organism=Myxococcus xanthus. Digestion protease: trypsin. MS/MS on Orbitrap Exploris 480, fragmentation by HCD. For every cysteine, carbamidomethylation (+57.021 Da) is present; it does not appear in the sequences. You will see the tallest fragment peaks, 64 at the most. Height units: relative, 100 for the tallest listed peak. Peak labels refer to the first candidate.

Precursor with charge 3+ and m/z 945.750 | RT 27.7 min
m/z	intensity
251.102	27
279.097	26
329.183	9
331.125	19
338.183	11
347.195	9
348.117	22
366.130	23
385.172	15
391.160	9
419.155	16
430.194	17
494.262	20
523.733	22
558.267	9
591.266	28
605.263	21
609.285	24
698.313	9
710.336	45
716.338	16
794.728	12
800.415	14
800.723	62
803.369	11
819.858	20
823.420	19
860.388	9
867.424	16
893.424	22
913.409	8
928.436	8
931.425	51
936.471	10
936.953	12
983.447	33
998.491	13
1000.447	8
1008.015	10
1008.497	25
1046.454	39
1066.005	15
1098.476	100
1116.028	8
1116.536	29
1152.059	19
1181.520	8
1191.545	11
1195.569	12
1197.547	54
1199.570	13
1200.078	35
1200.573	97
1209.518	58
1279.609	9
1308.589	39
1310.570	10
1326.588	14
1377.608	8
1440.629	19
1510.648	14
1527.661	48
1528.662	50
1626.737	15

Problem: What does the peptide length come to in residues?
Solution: The peptide is 26 residues long.

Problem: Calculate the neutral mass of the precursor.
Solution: 2834.228 Da, i.e. (m/z − 1.00728) × 3.

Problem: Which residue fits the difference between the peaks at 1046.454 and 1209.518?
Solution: Subtraction gives 163.064, which matches the residue mass of tyrosine (Y) (163.063).

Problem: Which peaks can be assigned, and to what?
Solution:
y9: 1098.476
b12: 1209.518
y10: 1197.547
b10: 931.425
y13+i: 1528.662
y13: 1527.661
y6: 710.336
b13: 1308.589
b11: 1046.454
y8: 983.447
internal-N[Deamidated]Y-CO: 251.102
internal-N[Deamidated]Y: 279.097
y5: 609.285
b11²⁺: 523.733
b12²⁺: 605.263
b16²⁺: 819.858
y4: 494.262
y12: 1440.629
y7: 823.420
internal-SNE: 331.125
internal-VSNE: 430.194
b7: 716.338
y14: 1626.737
y11: 1326.588
y13-NH3: 1510.648
b8: 803.369
b9: 860.388
b5: 558.267
y3-H2O: 329.183
y3: 347.195
b14²⁺: 698.313
b14-H2O: 1377.608
a12: 1181.520
b10-H2O: 913.409

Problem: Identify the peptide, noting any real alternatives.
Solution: LYGHSSASGAN[Deamidated]YVSNEVDCLTDFEAK
Est. probability: 99%

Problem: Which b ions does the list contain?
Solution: b5, b7, b8, b9, b10, b11, b12, b13, b14 and b16.

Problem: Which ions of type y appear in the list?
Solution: y3, y4, y5, y6, y7, y8, y9, y10, y11, y12, y13 and y14.